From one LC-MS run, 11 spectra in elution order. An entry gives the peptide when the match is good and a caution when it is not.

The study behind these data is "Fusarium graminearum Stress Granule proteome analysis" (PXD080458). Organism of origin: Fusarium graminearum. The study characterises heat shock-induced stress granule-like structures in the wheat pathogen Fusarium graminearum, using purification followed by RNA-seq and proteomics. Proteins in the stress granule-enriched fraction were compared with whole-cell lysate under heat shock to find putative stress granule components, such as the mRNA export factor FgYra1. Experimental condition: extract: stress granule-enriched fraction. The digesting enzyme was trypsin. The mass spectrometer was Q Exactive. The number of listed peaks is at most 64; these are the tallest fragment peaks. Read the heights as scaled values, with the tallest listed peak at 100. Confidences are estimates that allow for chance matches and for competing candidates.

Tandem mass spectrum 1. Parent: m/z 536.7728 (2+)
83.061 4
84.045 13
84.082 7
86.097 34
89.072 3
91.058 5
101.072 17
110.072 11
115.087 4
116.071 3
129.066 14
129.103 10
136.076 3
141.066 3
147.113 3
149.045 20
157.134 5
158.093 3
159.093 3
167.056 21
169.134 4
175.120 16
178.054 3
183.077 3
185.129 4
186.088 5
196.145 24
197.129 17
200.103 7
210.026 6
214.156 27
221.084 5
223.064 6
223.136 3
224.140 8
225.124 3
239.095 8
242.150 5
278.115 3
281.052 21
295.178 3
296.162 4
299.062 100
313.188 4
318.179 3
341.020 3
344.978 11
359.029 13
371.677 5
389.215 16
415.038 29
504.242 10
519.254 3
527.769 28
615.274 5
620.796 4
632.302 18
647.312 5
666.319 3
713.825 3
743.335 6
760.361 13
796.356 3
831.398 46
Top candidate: QIAQQDAE[Methyl]R, 90%
Precursor error: +0.2 ppm | Explained intensity: 41% | Bonds covered: 7 of 8 | Order not shown by the fragments: Q1-I2
Fragment ions:
84.045  immonium Q-NH3
86.097  immonium L/I
101.072  a1
158.093  y1-NH3
175.120  y1
214.156  a2
224.140  b2-H2O
225.124  b2-NH3
242.150  b2
295.178  b3-H2O
296.162  b3-NH3
313.188  b3
318.179  y2
371.677  y6-H2O²⁺
389.215  y3
504.242  y4
527.769  precursor-H2O²⁺
615.274  y5-NH3
632.302  y5
666.319  b6-H2O
743.335  y6-NH3
760.361  y6
831.398  y7

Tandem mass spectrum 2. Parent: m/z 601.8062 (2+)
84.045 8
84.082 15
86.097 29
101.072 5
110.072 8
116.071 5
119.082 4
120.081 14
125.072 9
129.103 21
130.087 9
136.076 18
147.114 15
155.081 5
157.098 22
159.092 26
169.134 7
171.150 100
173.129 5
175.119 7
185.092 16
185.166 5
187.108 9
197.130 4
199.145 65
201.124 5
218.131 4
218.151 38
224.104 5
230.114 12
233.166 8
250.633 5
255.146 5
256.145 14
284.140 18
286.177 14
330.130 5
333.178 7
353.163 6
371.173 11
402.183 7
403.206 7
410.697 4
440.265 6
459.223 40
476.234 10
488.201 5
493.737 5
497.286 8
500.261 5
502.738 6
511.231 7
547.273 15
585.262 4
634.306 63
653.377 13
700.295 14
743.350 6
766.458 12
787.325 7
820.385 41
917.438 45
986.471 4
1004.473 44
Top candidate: VVSPWSAE[Methyl]DAK, 90%
Precursor error: -0.0 ppm | Explained intensity: 74% | Bonds covered: 9 of 10 | Order not shown by the fragments: none
Fragment ions:
84.082  immonium K-NH3
129.103  y1-H2O
130.087  y1-NH3
147.114  y1
157.098  int SP-CO
159.092  immonium W
171.150  a2
185.092  int SP
187.108  int VS
199.145  b2
201.124  y2-NH3
218.151  y2
256.145  int PW-CO
284.140  int PW
286.177  b3
330.130  int AE[Methyl]D
333.178  y3
353.163  int SPW-H2O
371.173  int SPW
402.183  y7-NH3²⁺
410.697  y7²⁺
459.223  y8²⁺
476.234  y4
493.737  y9-H2O²⁺
502.738  y9²⁺
547.273  y5
634.306  y6
700.295  int PWSAE[Methyl]D
820.385  y7
917.438  y8
1004.473  y9

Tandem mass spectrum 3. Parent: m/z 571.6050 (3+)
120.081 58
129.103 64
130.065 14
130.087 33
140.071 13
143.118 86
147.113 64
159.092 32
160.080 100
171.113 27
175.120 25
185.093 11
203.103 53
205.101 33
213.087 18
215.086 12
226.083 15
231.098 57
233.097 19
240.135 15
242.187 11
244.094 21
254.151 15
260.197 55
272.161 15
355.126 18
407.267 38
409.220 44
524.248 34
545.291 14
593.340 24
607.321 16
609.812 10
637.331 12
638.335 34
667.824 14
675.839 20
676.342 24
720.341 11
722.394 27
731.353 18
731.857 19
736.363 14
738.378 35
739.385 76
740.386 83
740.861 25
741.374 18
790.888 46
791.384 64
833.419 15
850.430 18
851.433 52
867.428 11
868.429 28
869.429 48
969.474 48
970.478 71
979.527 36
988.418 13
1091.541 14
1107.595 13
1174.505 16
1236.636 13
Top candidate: MTENEQKEEWFLK selected as M+1, 99%
Explained intensity: 41% | Bonds covered: 12 of 12 | Order not shown by the fragments: none
Fragment ions:
120.081  immonium F
129.103  y1-H2O
130.087  y1-NH3
147.113  y1
159.092  immonium W
205.101  a2
215.086  b2-H2O
233.097  b2
242.187  y2-H2O
260.197  y2
407.267  y3
545.291  y8-H2O²⁺
593.340  y4
609.812  y9-H2O²⁺
675.839  y10²⁺
676.342  y10²⁺ 13C
722.394  y5
731.353  y11-H2O²⁺
731.857  y11-NH3²⁺
790.888  y12²⁺
791.384  y12²⁺ 13C
833.419  y6-H2O
851.433  y6
979.527  y7
1107.595  y8
1236.636  y9

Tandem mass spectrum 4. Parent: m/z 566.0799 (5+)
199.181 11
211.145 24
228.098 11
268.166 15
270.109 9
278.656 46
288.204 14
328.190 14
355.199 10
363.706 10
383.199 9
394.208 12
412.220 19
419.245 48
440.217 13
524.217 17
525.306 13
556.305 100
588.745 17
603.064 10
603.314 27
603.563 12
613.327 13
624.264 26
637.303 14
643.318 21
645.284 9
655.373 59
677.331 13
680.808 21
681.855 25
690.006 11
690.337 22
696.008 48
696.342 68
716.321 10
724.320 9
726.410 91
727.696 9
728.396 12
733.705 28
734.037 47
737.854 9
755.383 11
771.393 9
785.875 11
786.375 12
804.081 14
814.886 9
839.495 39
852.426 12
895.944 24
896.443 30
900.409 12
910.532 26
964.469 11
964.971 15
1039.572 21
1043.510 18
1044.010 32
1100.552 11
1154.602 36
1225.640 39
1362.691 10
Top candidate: TSGN[Deamidated]GPLIGTHSGHFHADEALAVHMLR, 90%
Precursor error: -1.3 ppm | Explained intensity: 72% | Bonds covered: 18 of 26 | Order not shown by the fragments: T1-P6, G9-T10, G13-H14, L26-R27
Fragment ions:
211.145  int PL
228.098  b3-H2O
268.166  int GPL
270.109  int N[Deamidated]GP
278.656  y4²⁺
288.204  y2
328.190  y5²⁺
355.199  y6-NH3²⁺
363.706  y6²⁺
419.245  y3
556.305  y4
613.327  y11²⁺
643.318  y17³⁺
655.373  y5
681.855  y12²⁺
696.008  y19³⁺
696.342  y19³⁺ 13C
726.410  y6
733.705  y20³⁺
734.037  y20³⁺ 13C
755.383  y13²⁺
771.393  y21³⁺
839.495  y7
852.426  y15²⁺
895.944  y16²⁺
896.443  y16²⁺ 13C
910.532  y8
964.469  y17²⁺
964.971  y17²⁺ 13C
1039.572  y9
1043.510  y19²⁺
1044.010  y19²⁺ 13C
1154.602  y10
1225.640  y11
1362.691  y12

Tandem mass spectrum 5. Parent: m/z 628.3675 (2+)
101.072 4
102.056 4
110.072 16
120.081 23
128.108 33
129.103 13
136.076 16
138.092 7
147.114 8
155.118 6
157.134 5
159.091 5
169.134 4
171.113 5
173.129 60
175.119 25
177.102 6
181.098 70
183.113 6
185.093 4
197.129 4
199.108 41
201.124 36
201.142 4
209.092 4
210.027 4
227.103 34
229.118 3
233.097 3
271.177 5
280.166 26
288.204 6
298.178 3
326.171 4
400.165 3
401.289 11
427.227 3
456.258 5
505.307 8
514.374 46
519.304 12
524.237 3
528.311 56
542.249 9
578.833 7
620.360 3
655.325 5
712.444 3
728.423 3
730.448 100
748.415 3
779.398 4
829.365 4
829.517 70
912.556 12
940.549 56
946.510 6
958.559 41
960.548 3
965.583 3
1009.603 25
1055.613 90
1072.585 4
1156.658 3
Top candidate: VTPT[Formyl]VTDIIIR, 90%
Precursor error: +1.7 ppm | Explained intensity: 76% | Bonds covered: 9 of 10 | Order not shown by the fragments: T6-D7
Fragment ions:
171.113  int TP-CO
173.129  a2
175.119  y1
181.098  int TP-H2O
183.113  b2-H2O
199.108  int TP
201.124  b2
209.092  int PT[Formyl]-H2O
227.103  int PT[Formyl]
229.118  int T[Formyl]V
271.177  y2-NH3
280.166  b3-H2O
288.204  y2
298.178  b3
326.171  int PT[Formyl]V
401.289  y3
514.374  y4
519.304  y9-H2O²⁺
528.311  y9²⁺
542.249  int PT[Formyl]VTD
578.833  y10²⁺
712.444  y6-H2O
730.448  y6
829.517  y7
940.549  y8-H2O
958.559  y8
1055.613  y9
1156.658  y10

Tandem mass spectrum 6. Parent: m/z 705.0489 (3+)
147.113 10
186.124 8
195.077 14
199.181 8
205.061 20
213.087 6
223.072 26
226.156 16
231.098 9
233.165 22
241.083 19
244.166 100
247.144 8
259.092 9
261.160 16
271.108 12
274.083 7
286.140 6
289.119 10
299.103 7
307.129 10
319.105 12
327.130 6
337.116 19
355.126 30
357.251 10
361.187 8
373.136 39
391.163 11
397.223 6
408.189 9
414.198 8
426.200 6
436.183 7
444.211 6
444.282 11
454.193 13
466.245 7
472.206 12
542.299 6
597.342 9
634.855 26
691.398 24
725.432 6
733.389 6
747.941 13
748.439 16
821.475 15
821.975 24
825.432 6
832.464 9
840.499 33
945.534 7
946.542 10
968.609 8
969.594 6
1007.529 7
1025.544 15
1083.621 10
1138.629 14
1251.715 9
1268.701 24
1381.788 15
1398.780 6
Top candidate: [Acetyl]-ESNVFIIGQDKPWISLPK, 85%; alternatively none of these, 15%
Precursor error: -0.3 ppm | Explained intensity: 64% | Bonds covered: 12 of 17 | Order not shown by the fragments: E1-S2, G8-Q9, D10-K11, P12-I14
Fragment ions:
147.113  y1
226.156  y2-H2O
231.098  a2
233.165  int FI-CO
241.083  b2-H2O
244.166  y2
247.144  int VF
259.092  b2
261.160  int FI
355.126  b3-H2O
357.251  y3
361.187  int NVF
373.136  b3
397.223  int PWI
414.198  int IGQD
444.211  a4
444.282  y4
454.193  b4-H2O
472.206  b4
597.342  y10-H2O²⁺
634.855  y11²⁺
691.398  y12²⁺
725.432  y6-H2O
747.941  y13²⁺
748.439  y13²⁺ 13C
821.475  y14²⁺
821.975  y14²⁺ 13C
840.499  y7
1083.621  y9
1268.701  y11
1381.788  y12

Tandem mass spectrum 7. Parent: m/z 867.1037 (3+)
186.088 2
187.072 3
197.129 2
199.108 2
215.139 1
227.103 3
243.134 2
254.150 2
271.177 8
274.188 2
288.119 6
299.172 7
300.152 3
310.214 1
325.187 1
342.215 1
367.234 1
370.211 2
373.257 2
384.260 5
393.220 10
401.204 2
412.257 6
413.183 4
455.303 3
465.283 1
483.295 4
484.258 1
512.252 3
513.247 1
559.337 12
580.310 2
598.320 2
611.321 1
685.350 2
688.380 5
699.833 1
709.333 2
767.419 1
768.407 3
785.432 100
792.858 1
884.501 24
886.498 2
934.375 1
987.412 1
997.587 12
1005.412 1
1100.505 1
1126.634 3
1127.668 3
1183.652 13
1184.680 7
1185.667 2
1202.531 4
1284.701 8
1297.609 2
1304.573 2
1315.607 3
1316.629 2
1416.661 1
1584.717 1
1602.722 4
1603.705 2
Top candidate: GAGLLADSSNN[Deamidated]GSGLTGELVPEWVVR, 80%; alternatively GAGLLADSSN[Deamidated]NGSGLTGELVPEWVVR, 15%
Fragment ions (top candidate):
186.088  b3
187.072  int AD
197.129  int VP
199.108  int PE-CO
215.139  int LT
227.103  int PE
243.134  int EL
271.177  a4
274.188  y2
288.119  int TGE
299.172  b4
310.214  int LVP
373.257  y3
384.260  a5
393.220  y6²⁺
401.204  int LTGE
412.257  b5
413.183  int PEW
465.283  b6-H2O
483.295  b6
512.252  int VPEW
559.337  y4
580.310  b7-H2O
598.320  b7
611.321  int PEWVV
685.350  b8
688.380  y5
767.419  y6-H2O
768.407  y6-NH3
785.432  y6
884.501  y7
997.587  y8
1126.634  y9
1183.652  y10
1202.531  b14
1284.701  y11
1297.609  b15-H2O
1315.607  b15
1416.661  b16
1584.717  b18-H2O
1602.722  b18

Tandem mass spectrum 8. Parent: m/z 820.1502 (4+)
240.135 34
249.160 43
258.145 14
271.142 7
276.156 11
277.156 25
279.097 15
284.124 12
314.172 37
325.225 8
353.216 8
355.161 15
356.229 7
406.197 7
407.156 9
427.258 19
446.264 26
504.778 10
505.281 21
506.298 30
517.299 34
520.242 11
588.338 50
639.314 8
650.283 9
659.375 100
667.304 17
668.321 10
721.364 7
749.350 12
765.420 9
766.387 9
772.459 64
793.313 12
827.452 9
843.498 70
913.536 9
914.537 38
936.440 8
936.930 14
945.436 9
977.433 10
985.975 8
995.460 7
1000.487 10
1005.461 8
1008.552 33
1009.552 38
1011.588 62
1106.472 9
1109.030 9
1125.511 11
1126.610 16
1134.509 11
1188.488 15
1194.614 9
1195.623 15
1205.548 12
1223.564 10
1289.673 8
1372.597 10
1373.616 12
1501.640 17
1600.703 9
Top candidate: LYENFVEALDAHDN[Deamidated]GISVYDPAAIAAAGIEK, 90%
Precursor error: -3.3 ppm | Explained intensity: 69% | Bonds covered: 17 of 30 | Order not shown by the fragments: L1-Y2, E7-S17, G28-I29, E30-K31
Fragment ions:
240.135  int PAA
249.160  a2
258.145  y2-H2O
271.142  int AAAG
276.156  y2
277.156  b2
279.097  int YD
284.124  int DPA
314.172  int EAL
355.161  int DPAA
406.197  b3
407.156  int YEN
446.264  y4
506.298  y11²⁺
517.299  y5
520.242  b4
588.338  y6
639.314  a5
650.283  b5-NH3
659.375  y7
667.304  b5
749.350  b6-NH3
766.387  b6
772.459  y8
843.498  y9
914.537  y10
936.440  b17-H2O²⁺
936.930  b17-NH3²⁺
945.436  b17²⁺
985.975  b18-H2O²⁺
1011.588  y11
1125.511  b20-NH3²⁺
1126.610  y12
1289.673  y13

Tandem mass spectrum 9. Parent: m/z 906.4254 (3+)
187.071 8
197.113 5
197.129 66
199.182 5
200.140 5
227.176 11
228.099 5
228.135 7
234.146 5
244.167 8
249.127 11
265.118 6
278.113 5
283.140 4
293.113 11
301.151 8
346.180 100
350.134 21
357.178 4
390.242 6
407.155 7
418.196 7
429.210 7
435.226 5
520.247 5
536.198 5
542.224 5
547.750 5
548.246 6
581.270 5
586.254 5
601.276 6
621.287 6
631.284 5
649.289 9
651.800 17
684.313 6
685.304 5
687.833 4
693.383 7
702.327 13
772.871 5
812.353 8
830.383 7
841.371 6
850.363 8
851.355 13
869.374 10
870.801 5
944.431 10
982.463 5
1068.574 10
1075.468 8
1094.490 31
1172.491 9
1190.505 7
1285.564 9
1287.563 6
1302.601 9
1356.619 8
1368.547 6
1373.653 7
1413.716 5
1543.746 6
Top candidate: GAATQC[Carbamidomethyl]LQNMNLALGYGEYEGIPVM[Oxidation] selected as M+1, 45%; alternatively GAATQC[Carbamidomethyl]LQNMNLALGYGEYEGIP[Oxidation]VM selected as M+1, 40%; alternatively none of these, 15%
Fragment ions (top candidate):
265.118  y2
283.140  b4-H2O
301.151  b4
429.210  b5
684.313  b7-H2O
685.304  b7-NH3
702.327  b7
830.383  b8
944.431  b9
1075.468  b10
1172.491  b11-NH3
1285.564  b12-NH3
1302.601  b12
1356.619  b13-NH3
1373.653  b13
1543.746  b15

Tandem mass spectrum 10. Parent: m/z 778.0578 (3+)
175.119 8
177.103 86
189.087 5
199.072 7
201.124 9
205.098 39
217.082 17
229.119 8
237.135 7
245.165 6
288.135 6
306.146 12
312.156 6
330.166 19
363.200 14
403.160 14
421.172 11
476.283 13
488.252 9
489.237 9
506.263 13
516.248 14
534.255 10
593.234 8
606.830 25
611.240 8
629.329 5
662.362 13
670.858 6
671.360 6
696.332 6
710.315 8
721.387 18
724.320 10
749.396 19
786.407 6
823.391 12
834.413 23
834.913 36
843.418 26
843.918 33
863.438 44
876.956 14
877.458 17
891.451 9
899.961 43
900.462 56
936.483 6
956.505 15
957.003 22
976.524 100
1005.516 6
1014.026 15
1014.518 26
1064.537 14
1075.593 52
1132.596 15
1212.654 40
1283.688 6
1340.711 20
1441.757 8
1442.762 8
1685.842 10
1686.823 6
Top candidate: GFTDLLS[Formyl]ETGAHVLNSWLSTR, 85%; alternatively none of these, 15%
Precursor error: +0.9 ppm | Explained intensity: 88% | Bonds covered: 17 of 20 | Order not shown by the fragments: G1-F2, S7-E8, S19-T20
Fragment ions:
175.119  y1
177.103  a2
189.087  int ST
199.072  int TD-H2O
201.124  int LS
205.098  b2
217.082  int TD
229.119  int DL
237.135  int HV
288.135  b3-H2O
306.146  b3
312.156  int TDL-H2O
330.166  int TDL
363.200  y3
403.160  b4-H2O
421.172  b4
476.283  y4
488.252  int WLST
506.263  a5
516.248  b5-H2O
534.255  b5
606.830  y10²⁺
629.329  b6-H2O
662.362  y5
670.858  y12²⁺
671.360  y12²⁺ 13C
721.387  y13²⁺
749.396  y6
834.413  y15-H2O²⁺
834.913  y15-NH3²⁺
843.418  y15²⁺
843.918  y15²⁺ 13C
863.438  y7
891.451  y16-NH3²⁺
899.961  y16²⁺
900.462  y16²⁺ 13C
956.505  y17²⁺
957.003  y17²⁺ 13C
976.524  y8
1014.026  y18²⁺
1014.518  y18²⁺ 13C
1064.537  y19²⁺
1075.593  y9
1212.654  y10
1283.688  y11
1340.711  y12
1441.757  y13
1442.762  y13 13C
1685.842  y15

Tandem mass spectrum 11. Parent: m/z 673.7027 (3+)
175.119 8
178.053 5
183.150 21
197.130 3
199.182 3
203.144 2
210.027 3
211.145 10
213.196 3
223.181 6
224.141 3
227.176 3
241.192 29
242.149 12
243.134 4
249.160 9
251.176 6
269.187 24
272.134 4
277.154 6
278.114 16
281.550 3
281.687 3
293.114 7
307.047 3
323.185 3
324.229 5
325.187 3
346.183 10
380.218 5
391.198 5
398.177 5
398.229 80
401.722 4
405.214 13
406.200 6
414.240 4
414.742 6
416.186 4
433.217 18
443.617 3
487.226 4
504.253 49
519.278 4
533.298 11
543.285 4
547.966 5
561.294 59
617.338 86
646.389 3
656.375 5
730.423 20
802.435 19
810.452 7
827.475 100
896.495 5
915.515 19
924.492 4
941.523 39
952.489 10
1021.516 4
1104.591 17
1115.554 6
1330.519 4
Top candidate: [Acetyl]-ILEYLQIYNPILASGNR, 85%; alternatively none of these, 15%
Precursor error: +1.3 ppm | Explained intensity: 88% | Bonds covered: 13 of 16 | Order not shown by the fragments: I1-L2, L5-Q6, G15-N16
Fragment ions:
175.119  y1
183.150  int PI-CO
199.182  int IL-CO
211.145  int PI
227.176  int IL
241.192  a2
242.149  int LQ
243.134  int LE
249.160  int YL-CO
251.176  b2-H2O
269.187  b2
272.134  y2-NH3
277.154  int YL
278.114  int YN
293.114  int EY
324.229  int PIL
325.187  int NPI
346.183  y3
380.218  b3-H2O
391.198  int IYN
398.229  b3
405.214  int YLQ
406.200  int LEY
414.240  y8²⁺
416.186  y4-NH3
433.217  y4
487.226  y5-NH3
504.253  y5
533.298  a4
543.285  b4-H2O
561.294  b4
617.338  y6
730.423  y7
802.435  b6
810.452  y8-NH3
827.475  y8
915.515  b7
924.492  y9-NH3
941.523  y9
1104.591  y10